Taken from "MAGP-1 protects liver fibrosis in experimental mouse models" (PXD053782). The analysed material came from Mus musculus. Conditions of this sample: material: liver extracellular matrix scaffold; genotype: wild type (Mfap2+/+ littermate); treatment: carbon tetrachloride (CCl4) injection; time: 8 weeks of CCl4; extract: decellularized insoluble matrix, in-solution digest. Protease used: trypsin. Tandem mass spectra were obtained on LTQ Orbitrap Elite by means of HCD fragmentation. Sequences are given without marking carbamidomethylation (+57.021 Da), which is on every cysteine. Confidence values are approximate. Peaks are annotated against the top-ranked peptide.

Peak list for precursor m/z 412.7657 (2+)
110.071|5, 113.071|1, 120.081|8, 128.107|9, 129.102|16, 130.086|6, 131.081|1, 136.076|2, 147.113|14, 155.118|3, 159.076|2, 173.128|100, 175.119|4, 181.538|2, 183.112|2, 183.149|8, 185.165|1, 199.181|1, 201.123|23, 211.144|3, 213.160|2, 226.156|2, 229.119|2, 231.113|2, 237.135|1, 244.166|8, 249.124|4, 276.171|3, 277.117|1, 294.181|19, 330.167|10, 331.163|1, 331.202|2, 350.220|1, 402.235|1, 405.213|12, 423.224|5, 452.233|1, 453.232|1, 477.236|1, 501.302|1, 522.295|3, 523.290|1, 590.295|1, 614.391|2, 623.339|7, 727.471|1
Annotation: y1-H2O = 129.102, y1-NH3 = 130.086, y1 = 147.113, a2 = 183.149, b2 = 211.144, y2-H2O = 226.156, y2 = 244.166, y3 = 331.202, y4 = 402.235, y5 = 501.302, y6 = 614.391, y7 = 727.471
Peptide matches:
1. PLIVASPK	99%
Modifications: none; Chemical formula: C39H69N9O10; Calculated monoisotopic mass: 823.5167 Da; Error: +0.1 ppm; Share of listed intensity explained: 21%; Cleavages seen: 7 of 7; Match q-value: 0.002; From protein: 2-oxoadipate dehydrogenase complex component E1 (Dhtkd1, A2ATU0); Neutral mass: 823.517 Da